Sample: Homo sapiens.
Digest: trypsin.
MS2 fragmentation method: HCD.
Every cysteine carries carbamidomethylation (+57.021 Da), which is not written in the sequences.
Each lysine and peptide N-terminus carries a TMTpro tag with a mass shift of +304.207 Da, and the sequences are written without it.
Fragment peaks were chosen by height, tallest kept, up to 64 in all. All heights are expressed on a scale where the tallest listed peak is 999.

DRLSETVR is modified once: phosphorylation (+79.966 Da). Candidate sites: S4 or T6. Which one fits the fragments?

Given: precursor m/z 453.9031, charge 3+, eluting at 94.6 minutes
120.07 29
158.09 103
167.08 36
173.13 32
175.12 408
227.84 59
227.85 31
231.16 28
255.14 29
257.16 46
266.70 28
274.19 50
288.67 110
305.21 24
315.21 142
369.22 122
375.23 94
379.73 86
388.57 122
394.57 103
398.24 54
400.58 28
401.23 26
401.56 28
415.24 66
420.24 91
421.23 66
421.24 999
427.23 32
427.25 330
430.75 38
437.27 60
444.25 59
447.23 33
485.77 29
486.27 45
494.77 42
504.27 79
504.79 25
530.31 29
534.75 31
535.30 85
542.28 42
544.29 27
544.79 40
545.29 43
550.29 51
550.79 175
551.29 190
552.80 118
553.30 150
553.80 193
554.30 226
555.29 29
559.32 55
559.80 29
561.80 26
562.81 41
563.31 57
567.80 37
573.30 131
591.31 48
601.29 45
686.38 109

The modification is placed on S4, which gives DRLS(ph)ETVR. Modification at S4 explains y_3 at 375.23 and y_4 at 504.27; modification at T6 does not.

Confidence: almost certain
Fragment assignments:
m/z 158.09: y_1-NH3
m/z 175.12: y_1
m/z 257.16: y_2-NH3
m/z 274.19: y_2
m/z 288.67: b_2^2
m/z 305.21: intact tag
m/z 375.23: y_3
m/z 379.73: b_4-H3PO4^2
m/z 420.24: b_1
m/z 421.24: precursor-H3PO4^3
m/z 444.25: b_5-H3PO4^2
m/z 486.27: y_4-H2O
m/z 494.77: b_6-H3PO4^2
m/z 504.27: y_4
m/z 534.75: b_6-H2O^2
m/z 559.32: b_2-NH3
m/z 573.30: y_5-H3PO4
m/z 686.38: y_6-H3PO4